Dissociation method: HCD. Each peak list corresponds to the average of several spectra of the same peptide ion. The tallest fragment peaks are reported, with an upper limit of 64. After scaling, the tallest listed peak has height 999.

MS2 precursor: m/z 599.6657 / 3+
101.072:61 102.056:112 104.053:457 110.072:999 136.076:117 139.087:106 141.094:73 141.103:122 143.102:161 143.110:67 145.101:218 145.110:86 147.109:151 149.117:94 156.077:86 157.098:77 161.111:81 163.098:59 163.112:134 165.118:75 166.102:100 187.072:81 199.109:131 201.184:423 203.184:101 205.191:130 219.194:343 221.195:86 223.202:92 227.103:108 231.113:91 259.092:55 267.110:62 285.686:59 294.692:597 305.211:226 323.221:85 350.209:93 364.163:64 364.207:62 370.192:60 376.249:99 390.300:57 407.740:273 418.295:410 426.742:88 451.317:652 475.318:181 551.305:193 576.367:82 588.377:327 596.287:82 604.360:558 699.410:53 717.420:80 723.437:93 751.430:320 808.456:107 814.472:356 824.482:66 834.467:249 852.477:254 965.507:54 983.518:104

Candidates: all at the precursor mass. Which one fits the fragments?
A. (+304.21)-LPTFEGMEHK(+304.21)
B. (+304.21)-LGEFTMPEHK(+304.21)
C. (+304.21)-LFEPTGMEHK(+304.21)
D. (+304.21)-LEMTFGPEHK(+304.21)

Choice B ((+304.21)-LGEFTMPEHK(+304.21)).

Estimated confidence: 99%
Identified fragments:
immonium E	102.056
immonium M	104.053
immonium H	110.072
internal-GE	187.072
internal-PE-CO	199.109
internal-PE	227.103
internal-EH	267.110
y(2) 2+	294.692
whole tag	305.211
y(3)-H2O 2+	350.209
internal-PEH	364.163
a(1)	390.300
y(4) 2+	407.740
b(1)	418.295
y(1)	451.317
b(2)	475.318
a(3)	576.367
y(2)	588.377
b(3)	604.360
y(3)-H2O	699.410
y(3)	717.420
a(4)	723.437
b(4)	751.430
y(4)	814.472
a(5)	824.482
b(5)-H2O	834.467
b(5)	852.477
b(6)-H2O	965.507
b(6)	983.518